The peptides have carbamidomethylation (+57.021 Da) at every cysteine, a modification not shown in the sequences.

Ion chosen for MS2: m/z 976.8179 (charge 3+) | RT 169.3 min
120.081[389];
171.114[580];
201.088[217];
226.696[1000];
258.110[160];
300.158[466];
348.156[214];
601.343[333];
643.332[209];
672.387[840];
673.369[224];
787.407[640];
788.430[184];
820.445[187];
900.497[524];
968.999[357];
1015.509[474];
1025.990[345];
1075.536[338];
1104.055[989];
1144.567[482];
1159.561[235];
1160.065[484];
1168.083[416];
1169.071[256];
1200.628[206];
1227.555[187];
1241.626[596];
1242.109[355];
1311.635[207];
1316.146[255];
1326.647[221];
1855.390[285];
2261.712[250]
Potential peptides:
* VAEFFQGVDVIVNASSVEDIDAGAIGQR plus a sodium ion in place of a proton (+21.982 Da), site not determined - 90%
Protein match: Drebrin (DBN1, Q16643)
Residues: 105-132
Taxon: Homo sapiens
Neutral mass: 2927.432 Da
Ions assigned: y22++ (1104.055), y7 (672.387), y8 (787.407), y24++ (1241.626), b2 (171.114), y9 (900.497), y23-NH3++ iso1 (1160.065), y11 (1144.567), y10 (1015.509), b3 (300.158), y23++ (1168.083), Imm-F (120.081), y20++ (1025.990), y21++ (1075.536), y6 (601.343), y23-NH3++ (1159.561), b12 (1326.647), internal AE (201.088), internal AEF (348.156)

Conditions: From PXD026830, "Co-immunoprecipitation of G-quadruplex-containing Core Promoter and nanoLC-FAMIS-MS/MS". The sample analysed here came from Homo sapiens. Recorded for this sample: strain: HEK293T; material: nuclear extract; extract: pull-down with biotinylated G4-containing core promoter DNA; treatment: vehicle (DMSO). Enzymatic digestion was performed using trypsin. Precursors were fragmented using HCD; instrument: Orbitrap Exploris 480.